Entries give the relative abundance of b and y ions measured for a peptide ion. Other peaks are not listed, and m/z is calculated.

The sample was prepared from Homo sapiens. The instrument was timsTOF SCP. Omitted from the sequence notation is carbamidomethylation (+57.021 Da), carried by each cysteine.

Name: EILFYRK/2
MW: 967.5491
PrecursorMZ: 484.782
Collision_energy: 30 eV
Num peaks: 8
243.134 130 b2
303.214 334 y2
466.277 999 y3
503.286 240 b4
613.346 811 y4
726.430 720 y5
822.451 272 b6
839.514 175 y6

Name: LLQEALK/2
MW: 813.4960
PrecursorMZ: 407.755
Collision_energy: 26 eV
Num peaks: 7
260.197 342 y2
331.234 393 y3
355.234 237 b3
460.277 649 y4
484.277 241 b4
588.335 999 y5
701.419 665 y6

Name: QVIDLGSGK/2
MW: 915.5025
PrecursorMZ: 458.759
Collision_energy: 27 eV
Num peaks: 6
228.134 502 b2
291.166 999 y3
341.218 298 b3
461.272 175 y5
576.299 543 y6
689.383 514 y7

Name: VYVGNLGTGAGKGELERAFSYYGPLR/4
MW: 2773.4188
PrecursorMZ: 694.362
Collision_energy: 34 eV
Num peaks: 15
263.139 736 b2
288.203 604 y2
362.207 999 b3
442.277 658 y4
533.272 775 b5
646.356 410 b6
652.336 519 b14++
768.404 720 y6
829.420 240 y14++
893.468 472 y15++
921.979 627 y16++
932.484 387 b10
957.497 604 y17++
986.008 759 y18++
1065.042 713 y20++

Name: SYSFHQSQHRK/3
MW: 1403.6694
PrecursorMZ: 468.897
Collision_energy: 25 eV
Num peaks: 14
251.103 192 b2
303.214 106 y2
392.215 41 y6++
419.180 135 b7++
440.273 180 y3
460.744 243 y7++
534.278 126 y8++
568.331 96 y4
577.794 999 y9++
655.363 176 y5
659.326 149 y10++
750.321 109 b6
783.422 218 y6
920.481 127 y7

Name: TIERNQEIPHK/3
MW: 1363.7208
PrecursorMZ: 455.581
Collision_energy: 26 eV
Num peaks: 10
284.172 602 y2
371.696 999 b6++
381.224 380 y3
511.281 909 y8++
575.802 565 y9++
614.326 470 b5
623.351 317 y5
632.344 698 y10++
742.384 375 b6
871.427 222 b7

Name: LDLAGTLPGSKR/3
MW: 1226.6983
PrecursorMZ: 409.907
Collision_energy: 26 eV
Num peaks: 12
272.664 236 y5++
303.214 138 y2
342.202 48 b3
408.240 339 y8++
447.267 319 y4
470.261 138 b5
527.301 98 b11++
544.320 999 y5
657.404 149 y6
758.452 184 y7
815.473 210 y8
886.510 199 y9

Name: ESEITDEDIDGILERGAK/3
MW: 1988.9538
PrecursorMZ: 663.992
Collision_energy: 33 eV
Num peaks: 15
217.082 567 b2
346.124 751 b3
393.745 887 y7++
459.209 799 b4
560.315 512 y5
593.825 711 y11++
658.346 679 y12++
673.399 695 y6
715.860 999 y13++
766.384 975 y14++
822.926 695 y15++
843.505 360 y8
887.447 440 y16++
930.963 711 y17++
958.532 88 y9

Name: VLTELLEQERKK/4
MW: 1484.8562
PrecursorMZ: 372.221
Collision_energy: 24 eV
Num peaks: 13
275.208 509 y2
314.207 562 b3
344.709 873 y5++
409.230 794 y6++
431.309 562 y3
465.772 774 y7++
522.314 999 y8++
560.352 509 y4
586.835 728 y9++
637.359 622 y10++
688.410 344 y5
817.453 840 y6
930.537 807 y7

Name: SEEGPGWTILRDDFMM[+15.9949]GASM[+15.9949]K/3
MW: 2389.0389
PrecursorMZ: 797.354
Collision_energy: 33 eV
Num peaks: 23
217.082 695 b2
346.124 328 b3
403.146 515 b4
500.199 773 b5
509.239 523 y5
557.220 539 b6
613.812 734 b11++
656.274 624 y6
660.773 999 y11++
671.325 718 b12++
717.315 929 y12++
743.299 445 b7
773.857 796 y13++
802.373 101 b14++
824.381 999 y14++
844.347 492 b8
917.420 484 y15++
934.383 617 y8
945.931 687 y16++
957.431 593 b9
994.457 726 y17++
1022.968 468 y18++
1087.489 718 y19++

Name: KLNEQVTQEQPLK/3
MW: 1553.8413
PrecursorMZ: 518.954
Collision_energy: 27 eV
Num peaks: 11
357.250 654 y3
407.227 854 b7++
485.272 472 b4
485.308 518 y4
613.330 654 b5
614.351 890 y5
712.399 726 b6
742.409 636 y6
843.457 999 y7
941.505 481 b8
942.525 536 y8